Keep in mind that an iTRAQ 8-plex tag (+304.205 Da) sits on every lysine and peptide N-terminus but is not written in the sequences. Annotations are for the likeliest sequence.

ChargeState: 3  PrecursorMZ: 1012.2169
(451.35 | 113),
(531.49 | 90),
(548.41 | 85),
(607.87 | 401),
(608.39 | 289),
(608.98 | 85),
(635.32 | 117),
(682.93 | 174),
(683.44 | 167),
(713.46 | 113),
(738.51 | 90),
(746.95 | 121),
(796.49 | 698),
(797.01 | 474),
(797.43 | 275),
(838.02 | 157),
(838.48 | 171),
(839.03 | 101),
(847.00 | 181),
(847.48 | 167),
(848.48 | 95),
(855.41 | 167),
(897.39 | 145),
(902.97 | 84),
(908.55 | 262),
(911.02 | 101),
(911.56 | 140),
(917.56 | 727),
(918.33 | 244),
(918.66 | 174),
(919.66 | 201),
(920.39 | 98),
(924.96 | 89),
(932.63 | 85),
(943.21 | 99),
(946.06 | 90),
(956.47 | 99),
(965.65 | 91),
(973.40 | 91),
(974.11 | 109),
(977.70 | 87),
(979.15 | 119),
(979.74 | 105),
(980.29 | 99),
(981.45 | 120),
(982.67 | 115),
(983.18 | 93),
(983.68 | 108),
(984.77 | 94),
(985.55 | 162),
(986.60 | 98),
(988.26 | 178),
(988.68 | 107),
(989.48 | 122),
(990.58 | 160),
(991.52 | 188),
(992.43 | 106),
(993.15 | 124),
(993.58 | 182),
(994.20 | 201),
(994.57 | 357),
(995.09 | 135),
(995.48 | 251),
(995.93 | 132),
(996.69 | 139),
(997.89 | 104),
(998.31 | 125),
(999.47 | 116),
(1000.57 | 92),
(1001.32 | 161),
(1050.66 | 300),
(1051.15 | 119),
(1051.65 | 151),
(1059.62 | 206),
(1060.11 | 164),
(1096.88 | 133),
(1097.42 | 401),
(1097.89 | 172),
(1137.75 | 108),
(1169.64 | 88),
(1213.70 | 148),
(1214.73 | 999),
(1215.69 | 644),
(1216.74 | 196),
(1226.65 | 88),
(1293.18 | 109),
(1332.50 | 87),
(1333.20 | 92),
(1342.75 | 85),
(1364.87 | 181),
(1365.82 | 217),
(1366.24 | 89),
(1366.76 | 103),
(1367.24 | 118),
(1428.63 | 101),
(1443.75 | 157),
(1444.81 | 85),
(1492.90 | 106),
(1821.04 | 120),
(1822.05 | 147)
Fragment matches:
m/z 451.35: y1
m/z 531.49: b2
m/z 607.87: y8²⁺
m/z 713.46: y3
m/z 746.95: b11²⁺
m/z 796.49: b12²⁺
m/z 847.00: b13²⁺
m/z 911.02: b14²⁺
m/z 917.56: y5
m/z 919.66: b6-H2O
m/z 993.15: y15²⁺
m/z 1050.66: b7
m/z 1059.62: b17²⁺
m/z 1137.75: b8
m/z 1214.73: y8
m/z 1215.69: y8 M+1
m/z 1342.75: y9
m/z 1364.87: b10
m/z 1443.75: y10
m/z 1444.81: y10 M+1
m/z 1492.90: b11
m/z 1821.04: b14
m/z 1822.05: b14 M+1
Match: LLDFGSLSNLQVTQPTVGM(ox)N(deam)FK, 98%
Precursor mass error: -0.6 ppm
Share of listed intensity explained: 35%
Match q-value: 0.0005
Order not fixed by the main ion series: L1-L2, D3-L7, N9-L10, P15-V17, G18-M19, N20-F21

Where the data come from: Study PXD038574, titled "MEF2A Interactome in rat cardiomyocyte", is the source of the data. Material from Rattus norvegicus was analysed. Sample details: strain: Sprague Dawley; material: primary neonatal cardiomyocytes; treatment: anti-Flag immunoprecipitation; medium: DMEM/F12 with 10% fetal bovine serum; mixed conditions: 3 Flag-MEF2A transfected and 3 non-transfected control IPs. Proteins were subjected to digestion with trypsin. Precursors were fragmented using CID; instrument: Orbitrap Fusion. MS2 resolution: low (0.5 m/z tolerance).